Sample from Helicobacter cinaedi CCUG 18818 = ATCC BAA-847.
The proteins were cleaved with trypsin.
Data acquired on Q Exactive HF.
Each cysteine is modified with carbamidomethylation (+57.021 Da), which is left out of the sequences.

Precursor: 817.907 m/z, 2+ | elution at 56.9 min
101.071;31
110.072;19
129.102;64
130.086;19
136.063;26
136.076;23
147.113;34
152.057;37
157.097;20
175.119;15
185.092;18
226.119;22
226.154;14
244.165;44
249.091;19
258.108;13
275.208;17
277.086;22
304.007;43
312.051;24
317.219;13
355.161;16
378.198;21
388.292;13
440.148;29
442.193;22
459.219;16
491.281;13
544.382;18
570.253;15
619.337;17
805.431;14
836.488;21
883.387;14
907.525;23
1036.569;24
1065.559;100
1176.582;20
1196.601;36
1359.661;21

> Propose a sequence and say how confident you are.
SPQEQPYSVQISGSK - 99%

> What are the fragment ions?
y1 (147.113), y4 (378.198), y5 (491.281), y6 (619.337), y10 (1065.559), b2 (185.092), b4 (442.193), b5 (570.253), y1-H2O (129.102), y1-NH3 (130.086), y11-NH3 (1176.582), a2 (157.097), int PQE (355.161), Q immonium (101.071), Y immonium (136.076)
Probably co-isolated: M[Oxidation]EYCEAYEGVIKK (2+, m/z 818.38): y2 (275.208), b2 (277.086), y3 (388.292), b3 (440.148), y5 (544.382), y7 (836.488), y8 (907.525), y9 (1036.569), y10 (1196.601), y11 (1359.661)